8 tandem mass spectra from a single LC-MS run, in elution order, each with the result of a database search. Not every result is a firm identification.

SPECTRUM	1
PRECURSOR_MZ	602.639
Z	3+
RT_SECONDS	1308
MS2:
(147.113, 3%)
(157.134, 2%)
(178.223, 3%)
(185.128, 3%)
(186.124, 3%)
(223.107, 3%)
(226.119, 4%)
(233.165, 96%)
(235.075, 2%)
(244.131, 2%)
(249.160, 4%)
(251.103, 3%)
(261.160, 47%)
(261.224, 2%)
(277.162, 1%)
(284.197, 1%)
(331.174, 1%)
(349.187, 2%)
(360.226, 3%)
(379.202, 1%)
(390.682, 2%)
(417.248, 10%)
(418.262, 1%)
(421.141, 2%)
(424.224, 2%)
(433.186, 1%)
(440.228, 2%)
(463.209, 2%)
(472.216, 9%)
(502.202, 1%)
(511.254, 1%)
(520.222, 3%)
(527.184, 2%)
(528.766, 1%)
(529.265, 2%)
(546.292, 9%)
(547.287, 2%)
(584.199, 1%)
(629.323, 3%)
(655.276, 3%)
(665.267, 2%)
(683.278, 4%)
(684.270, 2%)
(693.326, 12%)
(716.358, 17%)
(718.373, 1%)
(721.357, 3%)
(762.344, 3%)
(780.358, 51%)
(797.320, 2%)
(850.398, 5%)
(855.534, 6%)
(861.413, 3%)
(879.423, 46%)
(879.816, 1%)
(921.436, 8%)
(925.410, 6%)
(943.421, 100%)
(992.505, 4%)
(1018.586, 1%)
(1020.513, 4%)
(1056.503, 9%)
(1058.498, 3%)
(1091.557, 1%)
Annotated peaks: 147.113 -> y1 +K, 261.160 -> y2 +N, 360.226 -> y3 +V, 417.248 -> y4 +G, 546.292 -> y5 +E, 693.326 -> y6 +M(ox), 780.358 -> y7 +S, 390.682 -> y7^2+, 943.421 -> y8 +Y, 472.216 -> y8^2+, 1056.503 -> y9 +L, 244.131 -> y2-17, 529.265 -> y5-17, 629.323 -> y6-64, 716.358 -> y7-64, 762.344 -> y7-18, 879.423 -> y8-64, 925.410 -> y8-18, 463.209 -> y8-18^2+, 992.505 -> y9-64, 547.287 -> b8-17^2+, 223.107 -> int YS-28, 235.075 -> int SM(ox), 251.103 -> int YS, 421.141 -> int SM(ox)EG, 424.224 -> int FLY, 511.254 -> int FLYS, 527.184 -> int YSM(ox)E
Assignment: WKERFLYSM(ox)EGVNK selected as M+3, probability 99%
Intensity explained: 66%
Bonds covered: 9 of 13

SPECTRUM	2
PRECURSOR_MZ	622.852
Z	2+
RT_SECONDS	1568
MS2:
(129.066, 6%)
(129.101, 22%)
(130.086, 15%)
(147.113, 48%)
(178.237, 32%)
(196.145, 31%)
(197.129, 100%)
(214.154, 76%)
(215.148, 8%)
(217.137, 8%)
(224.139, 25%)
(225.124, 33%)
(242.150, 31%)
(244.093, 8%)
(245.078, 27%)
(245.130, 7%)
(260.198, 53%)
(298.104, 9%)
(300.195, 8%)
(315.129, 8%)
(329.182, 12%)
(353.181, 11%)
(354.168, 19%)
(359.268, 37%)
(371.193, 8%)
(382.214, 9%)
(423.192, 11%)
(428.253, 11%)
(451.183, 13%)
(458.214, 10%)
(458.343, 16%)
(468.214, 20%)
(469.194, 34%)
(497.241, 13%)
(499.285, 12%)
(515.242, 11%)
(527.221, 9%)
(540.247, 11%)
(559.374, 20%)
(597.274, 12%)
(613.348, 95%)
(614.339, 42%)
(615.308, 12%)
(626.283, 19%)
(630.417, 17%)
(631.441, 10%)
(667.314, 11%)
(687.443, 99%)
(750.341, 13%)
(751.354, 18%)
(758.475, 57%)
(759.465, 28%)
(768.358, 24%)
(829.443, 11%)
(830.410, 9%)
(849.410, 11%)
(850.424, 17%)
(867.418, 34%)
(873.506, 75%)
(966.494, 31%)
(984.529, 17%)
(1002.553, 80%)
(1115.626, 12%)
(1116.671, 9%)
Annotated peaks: 147.113 -> y1 +K, 260.198 -> y2 +I, 359.268 -> y3 +V, 559.374 -> y5 +TV, 630.417 -> y6 +A, 687.443 -> y7 +G, 758.475 -> y8 +A, 873.506 -> y9 +D, 1002.553 -> y10 +E, 1115.626 -> y11 +L, 242.150 -> b2 +QL, 371.193 -> b3 +E, 129.101 -> y1-18, 130.086 -> y1-17, 428.253 -> y9-18^2+, 984.529 -> y10-18, 224.139 -> b2-18, 225.124 -> b2-17, 353.181 -> b3-18, 354.168 -> b3-17, 468.214 -> b4-18, 469.194 -> b4-17, 667.314 -> b7-18, 768.358 -> b8-18, 867.418 -> b9-18, 966.494 -> b10-18, 214.154 -> a2, 613.348 -> precursor-18^2+, 129.066 -> int AG, 244.093 -> int DAG, 245.078 -> int ED, 300.195 -> int TVV, 315.129 -> int DAGA, 329.182 -> int GATV
Assignment: QLEDAGATVVIK selected as M+1, probability 99%
Intensity explained: 67%
Bonds covered: 10 of 11
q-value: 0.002
Protein: Large ribosomal subunit protein bL12c (rpl12, M9PR03)

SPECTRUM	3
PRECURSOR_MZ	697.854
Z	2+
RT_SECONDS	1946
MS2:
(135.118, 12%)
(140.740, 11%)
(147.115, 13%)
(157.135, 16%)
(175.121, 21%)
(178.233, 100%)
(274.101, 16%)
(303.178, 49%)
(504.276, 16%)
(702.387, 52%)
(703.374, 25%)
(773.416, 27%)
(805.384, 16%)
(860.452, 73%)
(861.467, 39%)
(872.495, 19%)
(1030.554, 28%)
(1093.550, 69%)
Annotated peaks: 175.121 -> y1 +R, 504.276 -> y4 +LTD, 702.387 -> y6 +PT, 773.416 -> y7 +A, 860.452 -> y8 +S, 1030.554 -> y10 +GL
Assignment: FSEGLSAPTLTDR selected as M+1, probability 99%
Intensity explained: 36%
Bonds covered: 6 of 12
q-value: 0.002
Protein: Trehalose-6-phosphate synthase (U3GP00)

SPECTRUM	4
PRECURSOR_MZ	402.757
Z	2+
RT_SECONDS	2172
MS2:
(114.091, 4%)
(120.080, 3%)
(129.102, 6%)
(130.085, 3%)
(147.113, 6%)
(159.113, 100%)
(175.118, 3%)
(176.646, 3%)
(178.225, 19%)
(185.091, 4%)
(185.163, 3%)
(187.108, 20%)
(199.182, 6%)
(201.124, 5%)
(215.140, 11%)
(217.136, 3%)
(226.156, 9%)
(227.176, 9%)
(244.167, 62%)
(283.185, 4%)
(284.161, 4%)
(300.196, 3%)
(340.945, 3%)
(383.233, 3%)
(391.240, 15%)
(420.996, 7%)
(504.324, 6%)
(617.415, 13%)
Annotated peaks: 147.113 -> y1 +K, 244.167 -> y2 +P, 391.240 -> y3 +F, 504.324 -> y4 +L, 617.415 -> y5 +I, 187.108 -> b2 +SV, 300.196 -> b3 +I, 129.102 -> y1-18, 130.085 -> y1-17, 226.156 -> y2-18, 159.113 -> a2, 199.182 -> int IL-28, 227.176 -> int IL, 120.080 -> immonium F
Assignment: SVILFPK selected as M+1, probability 99%
Intensity explained: 77%
Bonds covered: 5 of 6
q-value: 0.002
Protein: Uncharacterized protein (I4F81_000068, A0ACC3BIW6)

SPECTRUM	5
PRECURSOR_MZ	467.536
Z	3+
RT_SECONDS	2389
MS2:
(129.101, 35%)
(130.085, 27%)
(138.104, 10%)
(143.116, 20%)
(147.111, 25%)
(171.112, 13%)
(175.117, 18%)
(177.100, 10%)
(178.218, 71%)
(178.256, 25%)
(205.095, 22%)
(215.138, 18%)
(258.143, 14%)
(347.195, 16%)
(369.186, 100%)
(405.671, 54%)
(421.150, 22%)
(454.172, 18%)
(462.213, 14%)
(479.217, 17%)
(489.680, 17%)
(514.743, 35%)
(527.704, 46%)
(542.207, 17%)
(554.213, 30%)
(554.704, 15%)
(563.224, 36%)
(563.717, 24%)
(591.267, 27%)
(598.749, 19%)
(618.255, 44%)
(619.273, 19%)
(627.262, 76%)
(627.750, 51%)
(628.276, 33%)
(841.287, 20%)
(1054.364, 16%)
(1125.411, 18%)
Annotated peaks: 147.111 -> y1 +K, 347.195 -> y3 +AE, 462.213 -> y4 +D, 591.267 -> y5 +E, 841.287 -> y7 +PD(ca), 421.150 -> y7^2+, 542.207 -> y9^2+ +EI, 598.749 -> y10^2+ +I, 627.262 -> y11^2+ +G, 205.095 -> b2 +FG, 129.101 -> y1-18, 130.085 -> y1-17, 258.143 -> y2-18, 618.255 -> y11-18^2+, 177.100 -> a2
Assignment: FGIEIPDEDAEK and a calcium ion in place of two protons (+37.947 Da), position not fixed by the fragments, probability 90%
Protein: Acyl carrier protein (acpP, M9PQY1)

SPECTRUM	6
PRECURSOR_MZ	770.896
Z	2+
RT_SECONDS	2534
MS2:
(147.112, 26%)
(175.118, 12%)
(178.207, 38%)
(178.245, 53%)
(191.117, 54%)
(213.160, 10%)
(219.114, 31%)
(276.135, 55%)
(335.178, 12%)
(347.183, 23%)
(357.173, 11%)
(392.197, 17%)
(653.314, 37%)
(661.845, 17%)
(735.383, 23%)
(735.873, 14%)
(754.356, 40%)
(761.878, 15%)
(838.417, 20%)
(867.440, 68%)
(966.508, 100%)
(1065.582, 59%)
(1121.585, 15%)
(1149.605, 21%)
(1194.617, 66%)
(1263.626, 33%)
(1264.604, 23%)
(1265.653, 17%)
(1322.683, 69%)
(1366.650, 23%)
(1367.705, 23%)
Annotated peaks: nothing assigned
Assignment: none found

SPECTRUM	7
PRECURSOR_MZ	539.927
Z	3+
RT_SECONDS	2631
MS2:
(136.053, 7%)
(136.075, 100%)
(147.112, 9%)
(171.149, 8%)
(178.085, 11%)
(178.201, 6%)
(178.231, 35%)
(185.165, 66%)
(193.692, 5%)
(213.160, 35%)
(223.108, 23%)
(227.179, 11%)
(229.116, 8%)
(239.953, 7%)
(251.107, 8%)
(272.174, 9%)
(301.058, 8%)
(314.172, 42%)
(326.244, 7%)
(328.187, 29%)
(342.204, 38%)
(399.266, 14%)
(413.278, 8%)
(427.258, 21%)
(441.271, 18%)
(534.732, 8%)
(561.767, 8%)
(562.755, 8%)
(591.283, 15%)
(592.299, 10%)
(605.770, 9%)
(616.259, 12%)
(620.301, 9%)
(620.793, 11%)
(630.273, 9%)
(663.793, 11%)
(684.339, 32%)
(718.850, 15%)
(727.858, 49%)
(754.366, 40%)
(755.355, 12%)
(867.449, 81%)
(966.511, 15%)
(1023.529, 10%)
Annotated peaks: nothing assigned
Assignment: unassigned

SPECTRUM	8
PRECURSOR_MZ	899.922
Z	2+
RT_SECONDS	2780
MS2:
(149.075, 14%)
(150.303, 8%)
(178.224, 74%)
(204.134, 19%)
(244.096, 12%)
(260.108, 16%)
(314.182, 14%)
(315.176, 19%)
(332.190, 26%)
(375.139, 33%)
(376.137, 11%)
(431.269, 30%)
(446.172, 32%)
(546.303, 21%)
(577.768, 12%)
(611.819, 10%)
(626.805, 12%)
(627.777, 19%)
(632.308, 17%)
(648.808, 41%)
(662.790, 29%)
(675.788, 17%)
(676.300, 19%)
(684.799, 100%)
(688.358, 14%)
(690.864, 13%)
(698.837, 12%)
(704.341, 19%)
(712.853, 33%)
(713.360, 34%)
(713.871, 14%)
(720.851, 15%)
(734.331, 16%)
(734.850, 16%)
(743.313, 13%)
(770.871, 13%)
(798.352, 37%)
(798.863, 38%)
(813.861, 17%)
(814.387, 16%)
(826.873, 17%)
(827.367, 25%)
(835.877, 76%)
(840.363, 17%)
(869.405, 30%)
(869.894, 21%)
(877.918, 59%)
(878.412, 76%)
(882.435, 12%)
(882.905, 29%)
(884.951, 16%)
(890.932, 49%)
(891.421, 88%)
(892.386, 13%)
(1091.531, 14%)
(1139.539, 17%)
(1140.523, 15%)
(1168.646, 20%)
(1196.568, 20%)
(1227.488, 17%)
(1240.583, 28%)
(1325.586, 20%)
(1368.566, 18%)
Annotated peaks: 204.134 -> y2 +GK, 332.190 -> y3 +Q, 431.269 -> y4 +V, 840.363 -> y8, 1139.539 -> y11 +SVI, 1240.583 -> y12 +T, 712.853 -> y14^2+ +AI, 260.108 -> b2 +MQ, 375.139 -> b3 +D, 446.172 -> b4 +A, 1368.566 -> b13, 314.182 -> y3-18, 704.341 -> y14-17^2+, 891.421 -> precursor-17^2+, 713.360 -> y14^2+ M+1
Assignment: MQDAITSVINAADVQGK with a calcium ion in place of two protons (+37.947 Da); the site is not settled, probability 90%

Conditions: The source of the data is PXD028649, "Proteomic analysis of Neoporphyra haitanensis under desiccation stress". organism=Pyropia haitanensis. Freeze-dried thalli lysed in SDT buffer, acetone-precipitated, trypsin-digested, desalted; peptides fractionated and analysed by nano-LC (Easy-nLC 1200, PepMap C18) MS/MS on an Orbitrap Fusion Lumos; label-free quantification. The protein sample was treated with trypsin for digestion. Mass spectrometer: Orbitrap Fusion Lumos. Fragmentation method: HCD.